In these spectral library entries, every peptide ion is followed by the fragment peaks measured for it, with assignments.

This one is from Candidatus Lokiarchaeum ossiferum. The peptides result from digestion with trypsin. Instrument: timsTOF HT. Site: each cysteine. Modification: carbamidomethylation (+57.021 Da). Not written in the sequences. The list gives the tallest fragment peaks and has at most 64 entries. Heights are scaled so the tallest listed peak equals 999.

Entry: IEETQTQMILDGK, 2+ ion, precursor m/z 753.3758
(243.134,357) <b2>
(266.131,509)
(269.121,409)
(300.182,451)
(311.164,386)
(368.197,386)
(419.195,454)
(432.238,509) <y4>
(443.191,337)
(458.260,422)
(473.248,337)
(517.263,477) <y9++>
(545.162,484)
(545.332,441) <y5>
(552.287,396)
(567.795,552) <y10++>
(573.277,399)
(576.277,344)
(583.272,578) <b5-H2O>
(585.280,367)
(603.206,399)
(624.320,694)
(631.843,535)
(634.289,428)
(634.333,396)
(647.300,506)
(667.324,354)
(669.354,406)
(676.344,422)
(676.371,386) <y6>
(685.353,367)
(686.328,461)
(688.332,535) <y12-NH3++>
(695.338,409)
(696.840,396) <y12++>
(721.335,389)
(723.337,399)
(726.847,500)
(735.839,370)
(735.868,675)
(744.881,393) <p-NH3++>
(745.379,999)
(749.360,509)
(804.418,451) <y7>
(806.387,587)
(813.365,380) <b7-NH3>
(818.392,428)
(845.418,344)
(850.401,441)
(901.515,373)
(903.397,441)
(905.466,743) <y8>
(927.389,399)
(934.940,380)
(936.436,341)
(960.307,428)
(985.484,425)
(987.491,422)
(1033.525,542) <y9>
(1034.536,763)
(1134.553,662)
(1134.583,691) <y10>
(1180.557,458)
(1264.639,568)
Reliability: near certain, 99%